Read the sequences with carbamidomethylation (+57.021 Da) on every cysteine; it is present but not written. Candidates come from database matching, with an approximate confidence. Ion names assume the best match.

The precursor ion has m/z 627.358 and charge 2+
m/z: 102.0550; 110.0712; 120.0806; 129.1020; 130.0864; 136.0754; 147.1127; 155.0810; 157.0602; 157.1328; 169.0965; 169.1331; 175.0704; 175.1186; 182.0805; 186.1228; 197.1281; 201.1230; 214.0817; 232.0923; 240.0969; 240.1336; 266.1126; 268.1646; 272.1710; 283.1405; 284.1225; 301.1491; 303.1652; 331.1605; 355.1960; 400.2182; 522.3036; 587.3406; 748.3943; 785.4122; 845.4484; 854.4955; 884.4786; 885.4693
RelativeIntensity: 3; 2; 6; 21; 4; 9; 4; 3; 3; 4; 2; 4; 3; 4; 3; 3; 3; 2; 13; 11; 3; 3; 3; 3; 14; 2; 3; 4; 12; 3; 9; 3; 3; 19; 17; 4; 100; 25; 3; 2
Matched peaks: 147.1127 -> y1 +K; 587.3406 -> y5; 854.4955 -> y8 +PAV; 301.1491 -> b2 +K[Carbamyl]E; 400.2182 -> b3 +V; 129.1020 -> y1-H2O; 130.0864 -> y1-NH3; 283.1405 -> b2-H2O; 284.1225 -> b2-NH3; 102.0550 -> imm(E)
Best hit: K[Carbamyl]EVPAVPETLK (30%) or [Carbamyl]-KEVPAVPETLK (10%) or other (60%)

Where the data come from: In terms of species, the sample is from Homo sapiens. Recorded for this sample: strain: peripheral blood mononuclear cells; material: whole cell lysate; extract: affinity pull-down on immobilised UNC0965 (biotinylated UNC0638). Cleaved with trypsin. Spectrometer: Q Exactive. Multiply charged fragments may be listed at their singly charged m/z, since the data were charge-deconvoluted.